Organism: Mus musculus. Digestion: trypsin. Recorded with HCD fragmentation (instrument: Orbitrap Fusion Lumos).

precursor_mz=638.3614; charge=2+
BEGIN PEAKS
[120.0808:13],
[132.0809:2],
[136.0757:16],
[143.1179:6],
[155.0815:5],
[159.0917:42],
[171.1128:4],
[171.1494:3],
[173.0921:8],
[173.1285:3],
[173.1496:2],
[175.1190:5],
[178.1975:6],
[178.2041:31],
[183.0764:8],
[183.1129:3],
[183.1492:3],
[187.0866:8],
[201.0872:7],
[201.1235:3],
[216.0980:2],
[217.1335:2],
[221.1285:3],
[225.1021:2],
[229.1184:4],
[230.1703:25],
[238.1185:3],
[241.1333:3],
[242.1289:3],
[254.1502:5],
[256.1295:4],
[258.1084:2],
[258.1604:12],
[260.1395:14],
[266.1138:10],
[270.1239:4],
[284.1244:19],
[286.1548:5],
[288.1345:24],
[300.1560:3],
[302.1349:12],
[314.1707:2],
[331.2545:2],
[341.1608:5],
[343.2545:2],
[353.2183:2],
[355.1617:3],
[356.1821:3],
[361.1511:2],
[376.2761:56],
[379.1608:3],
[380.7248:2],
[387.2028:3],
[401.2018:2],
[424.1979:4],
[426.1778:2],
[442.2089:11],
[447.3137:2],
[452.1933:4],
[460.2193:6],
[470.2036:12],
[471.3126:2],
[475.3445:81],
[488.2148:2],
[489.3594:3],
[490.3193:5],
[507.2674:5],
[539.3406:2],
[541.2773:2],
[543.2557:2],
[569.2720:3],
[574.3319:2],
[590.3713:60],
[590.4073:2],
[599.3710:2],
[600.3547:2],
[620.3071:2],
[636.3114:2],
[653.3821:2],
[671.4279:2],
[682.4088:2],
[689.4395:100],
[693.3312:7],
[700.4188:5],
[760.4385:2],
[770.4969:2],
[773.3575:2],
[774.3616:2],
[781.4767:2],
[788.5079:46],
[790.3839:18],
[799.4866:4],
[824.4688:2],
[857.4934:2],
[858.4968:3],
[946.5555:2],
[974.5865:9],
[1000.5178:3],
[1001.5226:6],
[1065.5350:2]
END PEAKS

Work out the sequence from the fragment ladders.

With m/z 638.3614 and charge 2+, the precursor has a neutral mass of 1274.708 Da.

y ions, from the C-terminus, starting at water plus a proton (19.018):
y1 376.2761: +357.2583 = K(+229.16)
y2 475.3445: +99.0684 = V
y3 590.3713: +115.0268 = D
y4 689.4395: +99.0682 = V
y5 788.5079: +99.0684 = V
y6 974.5865: +186.0786 = W
Going from the last y ion to the whole peptide (MH+): 301.13 = a stretch of undetermined residues

The b ladder begins at 1.007 (a proton) and is read from the N-terminus:
b2 201.0872: +200.0799 = a gap that may be A + E (this step gives no order)
b3 302.1349: +101.0477 = T
b4 488.2148: +186.0799 = W

That gives [200.0799 Da]TWVVDVK(tmt); these steps do not settle the rest.

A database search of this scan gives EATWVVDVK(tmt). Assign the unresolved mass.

Gap 200.0799 -> EA (200.080)
Peptide mass: 1274.707 Da (calculated).

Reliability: almost certain
Peak annotations: y1 376.28; y2 475.34; y3 590.37; y4 689.44; y5 788.51; y6 974.59; b2 201.09; b3 302.13; b4 488.21; y4-H2O 671.43; y5-H2O 770.50; b2-H2O 183.08; b3-H2O 284.12; b4-H2O 470.20; b5-H2O 569.27; a2 173.09; a4 460.22; internal-WV-CO 258.16; internal-TW-CO 260.14; internal-TW-H2O 270.12; internal-WV 286.15; internal-TW 288.13; internal-VVD 314.17; internal-TWV 387.20; immonium W 159.09; tag ion 230.17